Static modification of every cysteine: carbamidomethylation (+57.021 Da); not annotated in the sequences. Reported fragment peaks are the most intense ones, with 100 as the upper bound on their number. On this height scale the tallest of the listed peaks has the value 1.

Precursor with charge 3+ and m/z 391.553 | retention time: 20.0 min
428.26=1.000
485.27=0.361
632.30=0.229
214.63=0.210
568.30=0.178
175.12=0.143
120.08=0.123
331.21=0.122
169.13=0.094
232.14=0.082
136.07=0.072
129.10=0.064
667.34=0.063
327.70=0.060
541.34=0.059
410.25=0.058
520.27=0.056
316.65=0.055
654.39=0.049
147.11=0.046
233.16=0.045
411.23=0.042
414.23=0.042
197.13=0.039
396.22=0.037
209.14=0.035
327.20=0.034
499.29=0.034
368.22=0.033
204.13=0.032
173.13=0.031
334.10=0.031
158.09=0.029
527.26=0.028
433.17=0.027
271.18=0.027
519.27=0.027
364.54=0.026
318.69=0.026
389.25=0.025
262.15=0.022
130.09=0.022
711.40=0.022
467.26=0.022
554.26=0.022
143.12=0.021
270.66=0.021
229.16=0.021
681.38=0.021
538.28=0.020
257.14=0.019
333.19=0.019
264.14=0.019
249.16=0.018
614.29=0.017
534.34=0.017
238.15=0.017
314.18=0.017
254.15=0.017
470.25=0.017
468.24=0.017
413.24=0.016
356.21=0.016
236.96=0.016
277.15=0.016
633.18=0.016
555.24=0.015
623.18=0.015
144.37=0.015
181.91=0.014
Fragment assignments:
428.26 → y4
485.27 → b5
632.30 → b6
214.63 → y4++
568.30 → b6-CH4SO
175.12 → y1
331.21 → y3
169.13 → internal-PV-CO
232.14 → y2
541.34 → y5
410.25 → y4-H2O
316.65 → b6++
411.23 → y4-NH3
414.23 → b4
197.13 → internal-PV
396.22 → b4-H2O
334.10 → internal-DAM[Oxidation]
158.09 → y1-NH3
433.17 → internal-VDAM[Oxidation]
271.18 → y5++
467.26 → b5-H2O
614.29 → b6-H2O
314.18 → y3-NH3
468.24 → b5-NH3
First choice: KAVDAM[Oxidation]IPVGR 99%
Cleavages seen: 7 of 10
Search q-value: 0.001
Observed mass: 1171.637 Da
Stretches of unproven order: K1-D4

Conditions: Enzymatic digestion was performed using trypsin. The spectra come from Orbitrap Exploris 480, and fragmentation was by HCD.